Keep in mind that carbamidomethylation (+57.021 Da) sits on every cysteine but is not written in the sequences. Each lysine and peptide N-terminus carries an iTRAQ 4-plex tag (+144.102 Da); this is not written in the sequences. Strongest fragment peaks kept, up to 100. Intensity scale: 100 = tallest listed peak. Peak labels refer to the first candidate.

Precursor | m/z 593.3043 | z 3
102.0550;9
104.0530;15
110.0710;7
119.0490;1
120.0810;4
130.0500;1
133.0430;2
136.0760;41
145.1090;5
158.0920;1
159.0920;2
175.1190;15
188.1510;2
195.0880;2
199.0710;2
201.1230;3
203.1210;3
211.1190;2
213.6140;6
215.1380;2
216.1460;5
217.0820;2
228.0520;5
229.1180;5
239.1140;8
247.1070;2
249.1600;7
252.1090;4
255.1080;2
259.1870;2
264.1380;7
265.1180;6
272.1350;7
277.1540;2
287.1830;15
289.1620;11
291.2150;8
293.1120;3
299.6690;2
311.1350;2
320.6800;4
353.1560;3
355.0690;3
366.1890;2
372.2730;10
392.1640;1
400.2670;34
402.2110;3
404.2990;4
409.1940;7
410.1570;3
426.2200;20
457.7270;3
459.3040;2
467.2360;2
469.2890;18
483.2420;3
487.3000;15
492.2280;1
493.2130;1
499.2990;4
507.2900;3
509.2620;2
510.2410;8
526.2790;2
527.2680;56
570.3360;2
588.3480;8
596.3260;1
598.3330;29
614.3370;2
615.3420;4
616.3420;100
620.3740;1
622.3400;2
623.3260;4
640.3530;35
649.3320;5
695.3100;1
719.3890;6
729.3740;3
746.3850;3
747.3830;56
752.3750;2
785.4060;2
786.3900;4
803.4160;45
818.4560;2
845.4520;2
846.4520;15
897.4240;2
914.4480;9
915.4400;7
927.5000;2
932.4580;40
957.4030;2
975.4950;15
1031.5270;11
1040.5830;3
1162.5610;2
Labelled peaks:
616.3420	b5+
747.3830	b6+
527.2680	y4+
803.4160	y6+
136.0760	immonium Y
932.4580	y7+
640.3530	y5+
400.2670	b3+
598.3330	b5-H2O+
426.2200	y3+
469.2890	b4-H2O+
104.0530	immonium M
487.3000	b4+
287.1830	b2+
975.4950	b8+
175.1190	y1+
846.4520	b7+
289.1620	y2+
1031.5270	y8+
372.2730	a3+
914.4480	y7-H2O+
102.0550	immonium E
239.1140	int. TH
588.3480	a5+
510.2410	y4-NH3+
409.1940	y3-NH3+
110.0710	immonium H
249.1600	int. YI-CO
915.4400	y7-NH3+
264.1380	y4++
272.1350	y2-NH3+
719.3890	a6+
213.6140	y3++
265.1180	int. EY-CO
216.1460	b1+
229.1180	int. VE
145.1090	whole tag
786.3900	y6-NH3+
623.3260	y5-NH3+
320.6800	y5++
252.1090	int. HN
729.3740	b6-H2O+
201.1230	int. LS
353.1560	int. THN
457.7270	y7-H2O++
293.1120	int. EY
402.2110	y6++
217.0820	int. SE
215.1380	int. IT
199.0710	int. SE-H2O
188.1510	a1+
818.4560	a7+
1162.5610	y9+
622.3400	y5-H2O+
509.2620	y4-H2O+
277.1540	int. YI
259.1870	a2+
785.4060	y6-H2O+
459.3040	a4+
211.1190	int. TH-CO
158.0920	y1-NH3+
First choice: AALSEMVEYITHNR - 99%
PTMs: only the fixed ones | Formula: C74[13C]3H124N21[15N]O24S | Calculated mass: 1776.8951 Da | Share of listed intensity explained: 88% | Cleavages seen: 13 of 13 | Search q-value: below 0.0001 | Species: Mus musculus | Order not fixed by the main ion series: none

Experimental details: Sample: Mus musculus. The sample: material: sperm; itraq mix: Cmtm4 knockout and wild type. Proteins were proteolysed with trypsin. Source instrument: Q Exactive.